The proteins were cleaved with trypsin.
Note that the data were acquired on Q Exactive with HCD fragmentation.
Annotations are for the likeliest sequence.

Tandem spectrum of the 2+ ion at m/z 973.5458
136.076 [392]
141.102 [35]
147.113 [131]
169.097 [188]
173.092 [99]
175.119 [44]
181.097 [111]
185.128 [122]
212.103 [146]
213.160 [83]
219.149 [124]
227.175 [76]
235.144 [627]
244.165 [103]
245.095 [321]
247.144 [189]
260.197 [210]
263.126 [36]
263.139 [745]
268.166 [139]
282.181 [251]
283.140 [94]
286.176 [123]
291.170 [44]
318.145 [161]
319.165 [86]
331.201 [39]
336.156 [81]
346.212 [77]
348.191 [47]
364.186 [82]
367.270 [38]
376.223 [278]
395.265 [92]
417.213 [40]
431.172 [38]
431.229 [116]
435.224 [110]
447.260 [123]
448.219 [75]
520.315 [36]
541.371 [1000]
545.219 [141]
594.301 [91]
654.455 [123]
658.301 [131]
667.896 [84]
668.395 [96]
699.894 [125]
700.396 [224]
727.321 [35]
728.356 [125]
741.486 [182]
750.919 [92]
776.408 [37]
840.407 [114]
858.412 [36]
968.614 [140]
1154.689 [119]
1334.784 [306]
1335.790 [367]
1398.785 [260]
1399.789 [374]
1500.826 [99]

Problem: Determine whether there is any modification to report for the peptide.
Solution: Modified: yes (oxidation on M7).

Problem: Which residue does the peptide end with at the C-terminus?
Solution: The residue is lysine (K).

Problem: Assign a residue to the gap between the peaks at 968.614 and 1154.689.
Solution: The gap amounts to 186.075; the matching residue is tryptophan (W) at residue mass 186.079.

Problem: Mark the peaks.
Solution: 147.113 is y_1 +K | 260.197 is y_2 +L | 541.371 is y_5 +PAI | 654.455 is y_6 +I | 741.486 is y_7 +S | 968.614 is y_9 +NL | 1154.689 is y_10 +W | 1398.785 is y_12 +PM[Oxidation] | 699.894 is y_12 2+ | 263.139 is b_2 +YV | 376.223 is b_3 +I | 447.260 is b_4 +A | 1334.784 is y_12-CH4SO | 667.896 is y_12-CH4SO 2+ | 235.144 is a_2 | 141.102 is PA-CO internal | 169.097 is PA internal | 173.092 is AT internal | 185.128 is IA internal | 213.160 is VI internal | 227.175 is IL internal | 245.095 is PM[Oxidation] internal | 268.166 is IAT-H2O internal | 282.181 is IPA internal | 286.176 is IAT internal | 395.265 is IPAI internal | 431.172 is PM[Oxidation]W internal | 545.219 is PM[Oxidation]WN internal | 658.301 is PM[Oxidation]WNL internal | 136.076 is immonium Y | 668.395 is y_12-CH4SO 2+ iso1 | 1335.790 is y_12-CH4SO iso1 | 1399.789 is y_12 iso1

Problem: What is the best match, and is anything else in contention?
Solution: YVIATPM[Oxidation]WNLSIPAILK (0.99)